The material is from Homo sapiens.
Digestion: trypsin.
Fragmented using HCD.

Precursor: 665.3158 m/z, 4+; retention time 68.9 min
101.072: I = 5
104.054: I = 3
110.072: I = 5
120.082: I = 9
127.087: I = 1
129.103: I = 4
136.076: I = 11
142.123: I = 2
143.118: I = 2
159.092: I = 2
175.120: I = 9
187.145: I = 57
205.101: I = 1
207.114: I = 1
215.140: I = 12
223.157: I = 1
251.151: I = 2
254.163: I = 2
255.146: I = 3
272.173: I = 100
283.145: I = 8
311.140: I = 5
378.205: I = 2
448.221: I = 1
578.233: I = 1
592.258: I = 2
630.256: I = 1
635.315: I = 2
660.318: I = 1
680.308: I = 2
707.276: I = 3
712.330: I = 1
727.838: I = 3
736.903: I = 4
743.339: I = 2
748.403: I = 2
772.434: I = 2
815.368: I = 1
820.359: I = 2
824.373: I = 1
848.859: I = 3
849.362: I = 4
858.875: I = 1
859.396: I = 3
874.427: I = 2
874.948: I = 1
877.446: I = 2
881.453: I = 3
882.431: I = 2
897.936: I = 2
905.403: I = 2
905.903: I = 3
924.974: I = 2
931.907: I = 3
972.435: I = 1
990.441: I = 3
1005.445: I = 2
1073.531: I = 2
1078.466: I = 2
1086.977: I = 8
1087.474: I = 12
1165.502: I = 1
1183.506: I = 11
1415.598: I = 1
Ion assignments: y1 (175.12) | y2 (272.17) | y5 (635.32) | y6 (748.40) | y7 (877.45) | y13++ (727.84) | y21+++ (815.37) | b2 (215.14) | b3 (378.21) | b9 (1073.53) | y2-H2O (254.16) | y2-NH3 (255.15) | a2 (187.15) | int. YF-CO (283.15) | int. YF (311.14) | int. FGDK (448.22) | int. PGGNDH (578.23) | immonium M (104.05) | immonium H (110.07) | immonium F (120.08) | immonium Y (136.08)
Proposed peptide: TIYFFGDKTMPGGNDHEIFTDPR
Conf.: fairly confident
PTMs: none
Precursor error: +4.5 ppm
Share of listed intensity explained: 67%
Bonds covered: 9 of 22
Protein's organism: Homo sapiens
Neutral mass: 2657.234 Da
Order taken from the database: T1-I2, F4-T9, P11-H16, F19-D21